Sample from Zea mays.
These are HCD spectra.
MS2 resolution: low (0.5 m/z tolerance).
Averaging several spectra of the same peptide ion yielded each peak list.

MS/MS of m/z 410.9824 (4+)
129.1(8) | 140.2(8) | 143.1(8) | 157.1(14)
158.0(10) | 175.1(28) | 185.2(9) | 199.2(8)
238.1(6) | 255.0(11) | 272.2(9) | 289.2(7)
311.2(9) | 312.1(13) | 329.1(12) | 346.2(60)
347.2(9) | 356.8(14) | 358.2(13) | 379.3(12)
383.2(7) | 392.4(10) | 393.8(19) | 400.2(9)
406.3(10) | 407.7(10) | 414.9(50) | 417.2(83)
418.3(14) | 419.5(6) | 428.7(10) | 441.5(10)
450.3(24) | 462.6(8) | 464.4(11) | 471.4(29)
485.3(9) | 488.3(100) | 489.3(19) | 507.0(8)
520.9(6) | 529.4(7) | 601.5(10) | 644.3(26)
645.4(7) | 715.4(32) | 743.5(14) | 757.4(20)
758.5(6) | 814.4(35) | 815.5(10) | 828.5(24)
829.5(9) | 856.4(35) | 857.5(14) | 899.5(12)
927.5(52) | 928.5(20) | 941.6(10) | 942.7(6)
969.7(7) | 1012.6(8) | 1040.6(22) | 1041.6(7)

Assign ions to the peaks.
488.3 y5
417.2 y4
346.2 y3
856.4 b7
715.4 a6
175.1 y1
644.3 b5
1040.6 b9
489.3 y5 isotope
418.3 y4 isotope
857.5 b7 isotope
157.1 y1-H2O
329.1 y3-NH3
428.7 b7++
601.5 y6
400.2 y4-NH3
272.2 y2-NH3
485.3 b8++
129.1 a1
143.1 b2++
969.7 b8
289.2 y2
529.4 b4
1041.6 b9 isotope
645.4 b5 isotope
520.9 b9++

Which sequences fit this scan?
RKEDDVLLAIAAGNR 0.99

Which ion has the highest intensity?
m/z 488.3 is assigned as y5, that is, the last 5 residues (AAGNR), charge 1+.

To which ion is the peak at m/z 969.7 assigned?
m/z 969.7 is b8: the first 8 residues (RKEDDVLL), charge 1+.